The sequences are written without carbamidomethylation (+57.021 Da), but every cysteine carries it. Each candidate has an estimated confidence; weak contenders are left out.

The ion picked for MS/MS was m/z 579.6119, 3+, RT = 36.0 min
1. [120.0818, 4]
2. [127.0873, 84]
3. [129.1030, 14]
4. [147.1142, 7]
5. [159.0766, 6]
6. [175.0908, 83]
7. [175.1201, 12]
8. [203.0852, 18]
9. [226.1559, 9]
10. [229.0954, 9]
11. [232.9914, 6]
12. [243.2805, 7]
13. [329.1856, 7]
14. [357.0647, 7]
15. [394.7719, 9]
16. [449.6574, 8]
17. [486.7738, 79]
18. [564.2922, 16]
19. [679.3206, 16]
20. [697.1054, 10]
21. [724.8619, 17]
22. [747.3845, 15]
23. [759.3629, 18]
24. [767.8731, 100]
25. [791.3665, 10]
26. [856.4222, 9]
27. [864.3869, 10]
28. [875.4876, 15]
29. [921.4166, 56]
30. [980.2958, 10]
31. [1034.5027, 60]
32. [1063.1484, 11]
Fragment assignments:
ion	m/z
imm. F	120.0818
a2	175.0908
y1	175.1201
b2	203.0852
internal NN	229.0954
y4	564.2922
y5	679.3206
y14-NH3 2+	759.3629
y14 2+	767.8731
y7	864.3869
y8	921.4166
y9	1034.5027
Matches:
- AMSGNNKLGGQDFNQR (90%)
Monoisotopic mass: 1735.8060 Da
Protein: Heat shock 70 kDa protein 13 (HSPA13, P48723)
Location: 247-262
Neutral mass: 1735.814 Da
Order not shown by the fragments: A1-M2, S3-K7, G10-Q11, F13-Q15

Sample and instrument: The sample was sourced from Homo sapiens. The sample: strain: MDA-MB-231 bone tropic 1833 subclone; material: conditioned medium (secretome); treatment: hypoxia (1% oxygen); time: 24 h; medium: serum-free DMEM; method: label-free. The proteins had been digested by trypsin. Ions fragmented via HCD.